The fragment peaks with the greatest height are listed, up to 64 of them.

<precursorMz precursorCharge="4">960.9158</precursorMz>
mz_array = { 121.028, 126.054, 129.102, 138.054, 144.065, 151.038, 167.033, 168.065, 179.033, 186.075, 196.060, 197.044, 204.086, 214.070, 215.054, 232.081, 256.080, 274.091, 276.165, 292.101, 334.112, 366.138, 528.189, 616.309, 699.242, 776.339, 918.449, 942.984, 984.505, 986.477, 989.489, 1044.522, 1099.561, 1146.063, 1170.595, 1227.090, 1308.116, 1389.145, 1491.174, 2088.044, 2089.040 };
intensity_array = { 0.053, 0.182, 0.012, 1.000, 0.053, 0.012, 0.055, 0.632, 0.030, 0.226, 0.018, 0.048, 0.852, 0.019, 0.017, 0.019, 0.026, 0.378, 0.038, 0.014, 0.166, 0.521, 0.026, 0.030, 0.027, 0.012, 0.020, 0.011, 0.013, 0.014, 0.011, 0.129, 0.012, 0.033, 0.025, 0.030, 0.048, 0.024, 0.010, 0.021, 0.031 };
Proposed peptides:
1. KVC[+57.0215]LDC[+57.0215]PLLAPLNDTR with an N-glycan of about 1955 Da, composition not settled, taking the precursor as the M+1 isotope peak, 90%
Precursor neutral mass: 3839.634 Da
Peak assignments: HexNAc fragment at 138.054, HexNAc at 204.086, HexNAc-2H2O at 168.065, HexHexNAc at 366.138, NeuAc-H2O at 274.091, HexNAc-H2O at 186.075, Y1 2+ at 1044.522, HexNAc fragment at 144.065, Y4 2+ at 1308.116, y2 at 276.165, Y2 2+ at 1146.063, Y1 isotope at 2089.040, Y3 2+ at 1227.090, b5 at 616.309, Hex2HexNAc at 528.189, b10 at 1170.595, Y5 2+ at 1389.145, Y1 at 2088.044, NeuAc at 292.101, b8 at 986.477, b6 at 776.339, b9 at 1099.561, Y0 2+ at 942.984

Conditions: The material is from Equus caballus. The sample: material: pregnant mare serum gonadotropin product; product: company A. Enzyme used for proteolysis: trypsin. Spectrometer: Q Exactive.